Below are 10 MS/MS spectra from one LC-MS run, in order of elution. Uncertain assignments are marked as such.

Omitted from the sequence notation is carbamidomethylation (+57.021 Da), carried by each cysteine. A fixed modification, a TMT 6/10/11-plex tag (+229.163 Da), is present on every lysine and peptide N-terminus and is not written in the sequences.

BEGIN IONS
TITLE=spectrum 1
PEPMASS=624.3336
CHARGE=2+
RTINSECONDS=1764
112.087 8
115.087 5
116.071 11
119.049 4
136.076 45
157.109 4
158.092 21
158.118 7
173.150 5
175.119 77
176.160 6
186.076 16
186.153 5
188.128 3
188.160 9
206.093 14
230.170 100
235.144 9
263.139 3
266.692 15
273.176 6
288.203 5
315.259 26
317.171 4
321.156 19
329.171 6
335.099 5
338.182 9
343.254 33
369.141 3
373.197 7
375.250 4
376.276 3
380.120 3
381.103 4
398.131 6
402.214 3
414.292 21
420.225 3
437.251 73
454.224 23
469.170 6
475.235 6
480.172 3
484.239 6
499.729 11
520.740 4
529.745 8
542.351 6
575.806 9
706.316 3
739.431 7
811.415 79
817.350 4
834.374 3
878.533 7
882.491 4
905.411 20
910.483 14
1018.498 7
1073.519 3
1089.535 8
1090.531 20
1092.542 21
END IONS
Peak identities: 112.087 [immonium R-NH3], 136.076 [immonium Y], 157.109 [y1-H2O], 158.092 [y1-NH3], 175.119 [y1], 230.170 [whole tag], 235.144 [internal VY-CO], 263.139 [internal VY], 315.259 [a1], 321.156 [y2-NH3], 338.182 [y2], 343.254 [b1], 369.141 [internal DGD(-h2o)V], 398.131 [internal QDGD(-h2o)], 414.292 [b2], 420.225 [y3-NH3], 437.251 [y3], 542.351 [b3], 706.316 [y6], 811.415 [b6], 817.350 [y7-NH3], 834.374 [y7], 882.491 [a7], 905.411 [y8], 910.483 [b7]
Match: LAQDGD(-h2o)VYR - 0.45; else LAQD(-h2o)GDVYR - 0.45
Same sequence; the site is what is uncertain.

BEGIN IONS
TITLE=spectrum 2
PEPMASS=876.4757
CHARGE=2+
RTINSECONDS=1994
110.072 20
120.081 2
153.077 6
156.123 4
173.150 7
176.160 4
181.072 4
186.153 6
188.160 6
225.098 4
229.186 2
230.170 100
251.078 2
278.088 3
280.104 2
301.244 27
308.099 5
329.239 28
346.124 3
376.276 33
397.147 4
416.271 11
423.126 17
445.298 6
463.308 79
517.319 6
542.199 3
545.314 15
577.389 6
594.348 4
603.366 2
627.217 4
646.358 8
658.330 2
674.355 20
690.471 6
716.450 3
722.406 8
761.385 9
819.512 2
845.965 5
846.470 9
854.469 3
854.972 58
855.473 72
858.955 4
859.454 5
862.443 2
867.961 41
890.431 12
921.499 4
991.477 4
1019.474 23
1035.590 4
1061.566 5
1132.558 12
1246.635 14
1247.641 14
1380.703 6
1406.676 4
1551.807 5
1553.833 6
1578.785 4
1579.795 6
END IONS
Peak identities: 230.170 [whole tag], 301.244 [a1], 329.239 [b1], 346.124 [internal SEE], 376.276 [y1], 416.271 [b2], 445.298 [y2-H2O], 463.308 [y2], 517.319 [a3], 545.314 [b3], 646.358 [a4], 674.355 [b4], 761.385 [b5], 890.431 [b6], 991.477 [a7], 1019.474 [b7], 1132.558 [b8]
Match: VSEESEELRSK picked at isotope +1 - 0.90
Modifications: only the fixed ones; Formula: C68[13C]8H129N17[15N]2O27; Explained intensity: 49%

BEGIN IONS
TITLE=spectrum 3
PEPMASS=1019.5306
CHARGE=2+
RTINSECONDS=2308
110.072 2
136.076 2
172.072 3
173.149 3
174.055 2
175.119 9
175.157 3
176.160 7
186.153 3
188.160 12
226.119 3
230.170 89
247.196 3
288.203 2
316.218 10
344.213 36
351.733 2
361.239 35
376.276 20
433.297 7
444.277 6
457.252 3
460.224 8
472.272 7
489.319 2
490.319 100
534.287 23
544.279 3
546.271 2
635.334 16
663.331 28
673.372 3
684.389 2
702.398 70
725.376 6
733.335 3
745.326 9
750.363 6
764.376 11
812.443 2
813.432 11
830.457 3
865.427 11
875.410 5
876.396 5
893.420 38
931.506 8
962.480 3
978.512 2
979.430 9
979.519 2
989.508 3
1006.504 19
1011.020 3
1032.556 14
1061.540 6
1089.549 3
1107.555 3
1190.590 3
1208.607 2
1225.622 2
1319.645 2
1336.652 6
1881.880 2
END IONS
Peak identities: 226.119 [internal QP], 230.170 [whole tag], 316.218 [a1], 344.213 [b1], 376.276 [y1], 433.297 [y2], 457.252 [y7-H2O(2+)], 490.319 [y3], 534.287 [b2], 635.334 [a3], 663.331 [b3], 684.389 [y5-H2O], 702.398 [y5], 764.376 [b4], 812.443 [y6-H2O], 813.432 [y6-NH3], 830.457 [y6], 865.427 [a5], 875.410 [b5-H2O], 876.396 [b5-NH3], 893.420 [b5], 931.506 [y7], 978.512 [a6], 1006.504 [b6], 1011.020 [prec-NH3(2+)], 1032.556 [y8], 1089.549 [b7-H2O], 1107.555 [b7], 1190.590 [b8-H2O], 1208.607 [b8], 1336.652 [b9]
Match: NW(kyn)ETEITTQPDGGK - 0.90
Modifications: oxidation to kynurenine on W2; Formula: C82[13C]8H142N20[15N]2O31; Explained intensity: 76%

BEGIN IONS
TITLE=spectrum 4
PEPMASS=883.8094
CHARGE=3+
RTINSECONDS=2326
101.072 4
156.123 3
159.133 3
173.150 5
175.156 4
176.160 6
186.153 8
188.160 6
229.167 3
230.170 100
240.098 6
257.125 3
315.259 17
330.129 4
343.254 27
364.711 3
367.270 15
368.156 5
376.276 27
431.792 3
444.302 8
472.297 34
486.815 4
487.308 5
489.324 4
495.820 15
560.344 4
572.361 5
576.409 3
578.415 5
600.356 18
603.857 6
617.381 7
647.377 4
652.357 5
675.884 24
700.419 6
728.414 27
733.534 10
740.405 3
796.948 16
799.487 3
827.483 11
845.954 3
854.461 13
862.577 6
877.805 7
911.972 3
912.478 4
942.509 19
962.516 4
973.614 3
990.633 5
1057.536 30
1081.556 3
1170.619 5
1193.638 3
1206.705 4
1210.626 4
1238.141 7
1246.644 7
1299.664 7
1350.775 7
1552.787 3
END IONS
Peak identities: 101.072 [immonium Q], 230.170 [whole tag], 257.125 [internal QQ], 315.259 [a1], 330.129 [internal VDD], 343.254 [b1], 367.270 [y2(2+)], 376.276 [y1], 431.792 [y3(2+)], 444.302 [a2], 472.297 [b2], 486.815 [y4-H2O(2+)], 487.308 [y4-NH3(2+)], 495.820 [y4(2+)], 560.344 [y5(2+)], 572.361 [a3], 600.356 [b3], 603.857 [y6(2+)], 647.377 [y7(2+)], 675.884 [y8(2+)], 700.419 [a4], 728.414 [b4], 733.534 [y2], 740.405 [y9(2+)], 796.948 [y10(2+)], 799.487 [a5], 827.483 [b5], 845.954 [y11-NH3(2+)], 854.461 [y11(2+)], 862.577 [y3], 877.805 [prec-H2O(3+)], 911.972 [y12(2+)], 912.478 [y12(2+) M+1], 942.509 [b6], 973.614 [y4-NH3], 990.633 [y4], 1057.536 [b7], 1170.619 [b8], 1206.705 [y6], 1299.664 [b9], 1350.775 [y8]
Match: LEQQVDDLEGSSEQEKK - 0.75; else something unlisted - 0.25

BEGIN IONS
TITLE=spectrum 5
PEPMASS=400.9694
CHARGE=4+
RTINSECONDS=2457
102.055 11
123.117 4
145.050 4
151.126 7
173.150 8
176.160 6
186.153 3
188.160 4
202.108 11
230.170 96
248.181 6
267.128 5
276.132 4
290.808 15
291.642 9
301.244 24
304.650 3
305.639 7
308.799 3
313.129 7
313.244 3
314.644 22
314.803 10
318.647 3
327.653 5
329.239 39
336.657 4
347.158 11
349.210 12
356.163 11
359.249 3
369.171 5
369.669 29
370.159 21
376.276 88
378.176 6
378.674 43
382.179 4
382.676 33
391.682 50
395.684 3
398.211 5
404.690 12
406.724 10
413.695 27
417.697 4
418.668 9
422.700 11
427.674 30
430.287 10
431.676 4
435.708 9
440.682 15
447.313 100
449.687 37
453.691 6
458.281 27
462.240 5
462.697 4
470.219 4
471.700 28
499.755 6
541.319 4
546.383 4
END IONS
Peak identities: 102.055 [immonium E], 230.170 [whole tag], 301.244 [a1], 329.239 [b1], 359.249 [y1-NH3], 376.276 [y1], 398.211 [y5-NH3(2+)], 406.724 [y5(2+)], 430.287 [a2], 447.313 [y2], 458.281 [b2], 462.240 [y6-H2O(2+)], 541.319 [b3-H2O], 546.383 [y3]
Match: VETTEDLVAK with a calcium ion in place of two protons (+37.947 Da); the site is not settled - 0.90

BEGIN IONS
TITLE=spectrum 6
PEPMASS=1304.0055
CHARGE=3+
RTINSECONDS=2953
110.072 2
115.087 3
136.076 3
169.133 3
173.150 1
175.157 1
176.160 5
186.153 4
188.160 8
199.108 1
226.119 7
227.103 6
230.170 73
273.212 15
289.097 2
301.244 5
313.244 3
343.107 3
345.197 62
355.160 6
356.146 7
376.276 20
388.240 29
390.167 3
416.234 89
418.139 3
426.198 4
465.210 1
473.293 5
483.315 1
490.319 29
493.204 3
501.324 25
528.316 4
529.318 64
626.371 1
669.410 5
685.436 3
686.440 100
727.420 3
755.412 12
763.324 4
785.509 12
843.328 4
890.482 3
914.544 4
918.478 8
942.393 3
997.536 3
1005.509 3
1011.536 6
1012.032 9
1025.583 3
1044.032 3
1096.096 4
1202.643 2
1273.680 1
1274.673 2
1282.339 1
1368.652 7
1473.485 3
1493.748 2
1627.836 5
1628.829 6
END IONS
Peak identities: 136.076 [immonium Y], 199.108 [internal PE-CO], 226.119 [internal PQ], 227.103 [internal PE], 230.170 [whole tag], 289.097 [internal CQ], 345.197 [b1], 355.160 [internal PQE], 376.276 [y1], 388.240 [a2], 390.167 [internal PEY], 416.234 [b2], 418.139 [internal CQE], 426.198 [internal PQEA], 473.293 [y2-NH3], 490.319 [y2], 501.324 [a3], 529.318 [b3], 626.371 [b4], 669.410 [y4-NH3], 686.440 [y4], 727.420 [a5], 755.412 [b5], 785.509 [y5], 890.482 [a6], 914.544 [y6], 918.478 [b6], 1005.509 [b7], 1025.583 [y7-NH3], 1202.643 [y8], 1273.680 [y9], 1274.673 [y9 M+1], 1282.339 [prec-CH4SO(3+)], 1368.652 [b10], 1627.836 [y12], 1628.829 [y12 M+1]
Match: DALPEYSTFDVNM(ox)KPVPQEACQEVPVNK picked at isotope +1 - 0.60; else DALPEYSTFDVN(deam)M(ox)KPVPQEACQEVPVNK - 0.30; else DALPEYSTFDVNMKP(ox)VPQEACQEVPVNK picked at isotope +1 - 0.05

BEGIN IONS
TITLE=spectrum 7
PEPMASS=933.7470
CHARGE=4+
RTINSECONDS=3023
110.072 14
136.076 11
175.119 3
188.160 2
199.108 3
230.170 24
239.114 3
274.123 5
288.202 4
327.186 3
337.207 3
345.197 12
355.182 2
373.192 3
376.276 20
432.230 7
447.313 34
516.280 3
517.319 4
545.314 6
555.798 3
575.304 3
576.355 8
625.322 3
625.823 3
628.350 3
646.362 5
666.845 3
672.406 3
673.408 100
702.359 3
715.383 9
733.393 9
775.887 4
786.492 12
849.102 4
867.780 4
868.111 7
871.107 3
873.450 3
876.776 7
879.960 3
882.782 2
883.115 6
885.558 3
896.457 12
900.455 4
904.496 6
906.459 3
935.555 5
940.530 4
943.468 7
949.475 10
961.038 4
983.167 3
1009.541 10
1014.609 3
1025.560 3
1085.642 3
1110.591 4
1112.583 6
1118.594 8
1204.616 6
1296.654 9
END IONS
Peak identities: 110.072 [immonium H], 136.076 [immonium Y], 230.170 [whole tag], 239.114 [internal HT], 337.207 [y4(2+)], 345.197 [b1], 376.276 [y1], 432.230 [b2], 447.313 [y2], 517.319 [a3], 545.314 [b3], 576.355 [y3], 628.350 [b4-H2O], 646.362 [b4], 673.408 [y4], 715.383 [b5-H2O], 733.393 [b5], 786.492 [y5], 885.558 [y6], 896.457 [b6], 904.496 [b13(2+)], 961.038 [b14(2+)], 1009.541 [b7], 1014.609 [y7], 1025.560 [b15(2+)], 1085.642 [y8], 1110.591 [b8], 1118.594 [b17(2+)], 1296.654 [b10]
Match: DSITSYLTGEPGKIEAN(deam)GNHTAEVIPEAK picked at isotope +2 - 0.85; else something unlisted - 0.15
Modifications: deamidation on N17; Formula: C155[13C]12H268N37[15N]3O55; Explained intensity: 72%

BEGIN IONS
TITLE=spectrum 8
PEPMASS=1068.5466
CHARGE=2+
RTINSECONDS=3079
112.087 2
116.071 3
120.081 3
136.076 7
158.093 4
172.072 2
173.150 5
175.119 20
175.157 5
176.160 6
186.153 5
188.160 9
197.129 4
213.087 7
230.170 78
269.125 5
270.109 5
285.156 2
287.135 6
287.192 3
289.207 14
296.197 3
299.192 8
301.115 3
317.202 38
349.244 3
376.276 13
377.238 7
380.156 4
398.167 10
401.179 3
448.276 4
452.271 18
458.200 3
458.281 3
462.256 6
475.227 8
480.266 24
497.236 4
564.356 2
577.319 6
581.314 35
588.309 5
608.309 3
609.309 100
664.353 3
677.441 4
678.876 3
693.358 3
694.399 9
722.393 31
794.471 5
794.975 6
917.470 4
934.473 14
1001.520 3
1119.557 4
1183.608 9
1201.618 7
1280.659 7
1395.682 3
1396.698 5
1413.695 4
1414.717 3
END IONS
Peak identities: 120.081 [immonium F], 230.170 [whole tag], 349.244 [a1], 376.276 [y1], 377.238 [b1], 448.276 [b2], 564.356 [y3], 577.319 [b3], 664.353 [b4], 677.441 [y4]
Match: FAESMGFTNEDLSTK picked at isotope +1 - 0.70; else FASEPTRSLTEEQQQR - 0.10; else something unlisted - 0.20
More than one sequence is compatible with the scan.

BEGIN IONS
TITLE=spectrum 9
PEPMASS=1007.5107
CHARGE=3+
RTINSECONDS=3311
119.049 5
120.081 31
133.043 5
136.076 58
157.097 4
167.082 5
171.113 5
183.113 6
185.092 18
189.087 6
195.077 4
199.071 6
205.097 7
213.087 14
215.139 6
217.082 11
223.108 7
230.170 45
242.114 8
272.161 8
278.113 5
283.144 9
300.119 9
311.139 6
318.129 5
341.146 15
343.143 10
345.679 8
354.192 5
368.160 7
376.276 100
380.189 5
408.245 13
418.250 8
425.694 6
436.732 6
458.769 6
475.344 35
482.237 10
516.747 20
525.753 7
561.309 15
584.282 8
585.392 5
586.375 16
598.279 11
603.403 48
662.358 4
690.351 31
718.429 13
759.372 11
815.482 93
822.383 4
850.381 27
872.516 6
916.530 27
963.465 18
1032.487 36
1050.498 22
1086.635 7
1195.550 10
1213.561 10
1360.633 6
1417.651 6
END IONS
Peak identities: 120.081 [immonium F], 133.043 [immonium C(cam)], 136.076 [immonium Y], 157.097 [internal GV], 171.113 [internal GL], 185.092 [internal PD-CO], 189.087 [internal SE-CO], 199.071 [internal SE-H2O], 205.097 [internal FG], 213.087 [internal PD], 215.139 [internal LT], 217.082 [internal SE], 230.170 [whole tag], 272.161 [internal TGL], 283.144 [internal YF-CO], 300.119 [internal SET-H2O], 311.139 [internal YF], 318.129 [internal SET], 341.146 [internal PDQ], 368.160 [internal YFG], 376.276 [y1], 408.245 [y5(2+)], 418.250 [b2], 458.769 [y6(2+)], 475.344 [y2], 561.309 [b3], 585.392 [y3-H2O], 586.375 [y3-NH3], 603.403 [y3], 662.358 [a4], 690.351 [b4], 718.429 [y4], 815.482 [y5], 822.383 [a5], 850.381 [b5], 916.530 [y6], 963.465 [b6], 1032.487 [b7-H2O], 1050.498 [b7], 1086.635 [y8], 1195.550 [b8-H2O], 1213.561 [b8], 1360.633 [b9], 1417.651 [b10]
Match: STE(me)ECLSYFGVSETTGLTPDQVK - 0.85; else something unlisted - 0.15
Modifications: methylation on E3; Formula: C126[13C]8H212N28[15N]2O46S; Explained intensity: 84%

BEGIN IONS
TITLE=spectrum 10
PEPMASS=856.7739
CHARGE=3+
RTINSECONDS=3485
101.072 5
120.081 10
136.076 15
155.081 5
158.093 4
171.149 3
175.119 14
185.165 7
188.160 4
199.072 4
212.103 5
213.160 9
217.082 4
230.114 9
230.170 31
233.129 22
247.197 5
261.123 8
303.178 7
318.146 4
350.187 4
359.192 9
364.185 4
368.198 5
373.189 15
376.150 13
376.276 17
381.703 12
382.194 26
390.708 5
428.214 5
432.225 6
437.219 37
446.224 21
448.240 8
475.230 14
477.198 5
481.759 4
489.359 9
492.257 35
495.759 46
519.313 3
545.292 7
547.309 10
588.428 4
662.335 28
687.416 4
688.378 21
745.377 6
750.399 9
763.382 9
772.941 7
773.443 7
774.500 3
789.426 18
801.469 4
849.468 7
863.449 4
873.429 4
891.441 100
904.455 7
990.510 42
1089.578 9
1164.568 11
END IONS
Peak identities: 101.072 [immonium Q], 136.076 [immonium Y], 155.081 [internal PG], 158.093 [y1-NH3], 175.119 [y1], 185.165 [internal VL-CO], 199.072 [internal DT-H2O], 212.103 [internal TQ-H2O], 213.160 [internal VL], 217.082 [internal DT], 230.114 [internal TQ], 230.170 [whole tag], 233.129 [internal PY-CO], 261.123 [internal PY], 318.146 [internal PGY], 376.150 [internal PYD], 448.240 [b1], 475.230 [y4-NH3], 477.198 [internal PYDT], 492.257 [y4], 519.313 [a2], 547.309 [b2], 662.335 [b3], 688.378 [y6], 745.377 [b4-H2O], 763.382 [b4], 789.426 [y7], 863.449 [a5], 873.429 [b5-H2O], 891.441 [b5], 904.455 [y8], 990.510 [b6], 1089.578 [b7], 1164.568 [y10]
Match: W(diox)VDTQVVLAMPYDTPVPGYR - 0.90
Modifications: dioxidation on W1; Formula: C115[13C]4H179N26[15N]O34S; Explained intensity: 62%

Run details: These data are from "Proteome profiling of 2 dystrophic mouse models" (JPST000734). The analysed material came from Mus musculus. Experimental condition: strain: C57BL/6 background; material: tibialis anterior muscle; health: mixed: healthy and Duchenne muscular dystrophy models; time: 80 weeks of age; multiplexed genotypes: wild type, mdx, mdx52 (3 mice each); fraction: IEF fraction 25. Proteins were subjected to digestion with trypsin. Spectra from Q Exactive, fragmentation method HCD.